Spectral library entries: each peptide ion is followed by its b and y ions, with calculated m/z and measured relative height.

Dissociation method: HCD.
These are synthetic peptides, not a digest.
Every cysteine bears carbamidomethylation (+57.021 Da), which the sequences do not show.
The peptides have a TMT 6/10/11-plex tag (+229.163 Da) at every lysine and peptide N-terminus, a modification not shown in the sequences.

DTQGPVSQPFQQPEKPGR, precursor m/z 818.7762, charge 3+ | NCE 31
175.119	8	y1
329.193	38	y3
343.729	46	y4^2
345.197	31	b1
446.245	15	b2
456.777	38	y6^2
520.806	8	y7^2
574.303	31	b3
584.835	15	y8^2
631.325	54	b4
686.451	8	y4
706.896	92	y10^2
770.925	8	y11^2
814.441	15	y12^2
827.446	46	b6
912.546	100	y6
914.478	31	b7
941.013	23	y15^2
1005.042	8	y16^2
1040.605	23	y7
1042.537	92	b8
1055.566	23	y17^2
1063.568	23	b15^2
1140.605	15	b17^2
1168.664	15	y8
1286.658	8	b10
1315.732	8	y9
1412.785	46	y10
1414.716	8	b11

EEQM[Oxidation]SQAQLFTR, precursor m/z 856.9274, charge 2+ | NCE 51
175.119	77	y1
276.167	15	y2
359.213	100	b1
423.235	12	y3
488.255	92	b2
536.319	7	y4
616.314	67	b3
664.378	3	y5
735.415	4	y6
763.349	3	b4
863.473	11	y7
950.505	5	y8

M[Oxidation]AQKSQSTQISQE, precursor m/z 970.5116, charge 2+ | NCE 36
148.060	2	y1
276.119	10	y2
363.151	14	y3
377.206	11	b1
448.243	5	b2
476.235	4	y4
574.829	12	b6^2
576.301	5	b3
604.294	2	y5
618.345	9	b7^2
668.868	20	b8^2
732.898	100	b9^2
789.440	37	b10^2
832.956	20	b11^2
896.985	8	b12^2
933.559	2	b4
1020.591	2	b5
1148.650	2	b6
1235.682	2	b7
1336.729	2	b8
1364.722	2	y10
1464.788	2	b9
1563.818	2	y12

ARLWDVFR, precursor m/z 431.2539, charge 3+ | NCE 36
175.119	39	y1
229.158	17	b2^2
285.700	2	b3^2
301.207	6	b1
322.187	13	y2
378.740	3	b4^2
421.256	47	y3
436.253	100	b5^2
485.787	13	b6^2
496.277	1	y7^2
536.283	40	y4
559.321	7	b7^2
722.362	18	y5
835.446	9	y6
871.499	6	b5
970.567	2	b6

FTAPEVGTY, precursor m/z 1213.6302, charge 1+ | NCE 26
377.239	14	b1
439.219	2	y4
478.286	27	b2
549.323	100	b3
646.376	3	b4
665.314	31	y6
736.351	6	y7
775.419	48	b5
837.399	3	y8
874.487	62	b6
931.509	21	b7
1032.556	25	b8

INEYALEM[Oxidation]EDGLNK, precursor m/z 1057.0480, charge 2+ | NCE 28
343.254	35	b1
376.276	30	y1
457.297	15	b2
490.319	25	y2
586.340	35	b3
660.424	100	y4
749.403	25	b4
775.451	15	y5
820.440	25	b5
904.494	5	y6
933.524	20	b6
1051.529	5	y7
1062.567	20	b7
1180.572	5	y8
1453.672	5	b10

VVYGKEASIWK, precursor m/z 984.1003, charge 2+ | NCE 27
329.239	48	b1
376.276	100	y1
428.307	62	b2
562.355	74	y2
591.370	42	b3
675.439	19	y3
688.919	34	y8^2
703.426	32	b9^2
762.471	17	y4
770.450	16	y9^2
796.466	37	b10^2
819.985	61	y10^2
833.508	37	y5
962.551	47	y6
1005.650	25	b5
1134.692	25	b6
1205.729	19	b7
1292.761	14	b8
1376.830	29	y8
1405.846	34	b9
1539.894	22	y9
1638.962	18	y10

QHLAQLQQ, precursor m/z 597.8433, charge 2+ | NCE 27
147.076	16	y1
275.135	20	y2
340.208	6	b4^2
388.219	7	y3
404.237	58	b5^2
460.779	47	b6^2
495.288	10	b2
524.809	100	b7^2
608.372	12	b3
679.409	26	b4
807.467	30	b5
920.552	35	b6
1048.610	7	b7

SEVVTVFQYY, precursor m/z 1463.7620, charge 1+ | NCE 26
446.245	15	b2
545.313	34	b3
644.382	64	b4
745.429	68	b5
844.498	100	b6
991.566	60	b7
1119.625	58	b8
1282.688	17	b9

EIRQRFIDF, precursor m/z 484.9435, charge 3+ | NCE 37
166.086	69	y1
281.113	23	y2
314.703	19	b3^2
359.213	100	b1
378.732	5	b4^2
456.782	17	b5^2
472.297	16	b2
530.317	19	b6^2
547.809	44	y8^2
586.859	20	b7^2
697.367	5	y5
756.457	6	b4
825.425	16	y6

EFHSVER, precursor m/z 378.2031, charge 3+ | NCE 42
175.119	44	y1
304.162	10	y2
314.164	2	y5^2
322.174	2	b3^2
359.213	100	b1
365.690	1	b4^2
403.230	10	y3
490.262	31	y4
506.281	26	b2
627.321	2	y5
643.340	1	b3

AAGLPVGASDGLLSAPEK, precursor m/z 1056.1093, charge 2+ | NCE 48
301.207	39	b1
372.244	44	b2
376.276	23	y1
429.266	100	b3
505.318	5	y2
542.350	43	b4
602.371	31	y3
639.403	3	b5
673.408	6	y4
738.471	4	b6
760.440	4	y5
795.493	3	b7
866.530	2	b8
873.524	2	y6
1068.589	2	b10

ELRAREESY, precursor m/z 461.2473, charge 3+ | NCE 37
182.081	87	y1
269.113	22	y2
314.703	23	b3^2
350.221	3	b4^2
359.213	100	b1
428.272	3	b5^2
455.723	3	y7^2
472.297	15	b2
492.793	6	b6^2
512.265	91	y8^2
557.314	12	b7^2
600.830	3	b8^2
699.435	3	b4
754.337	24	y6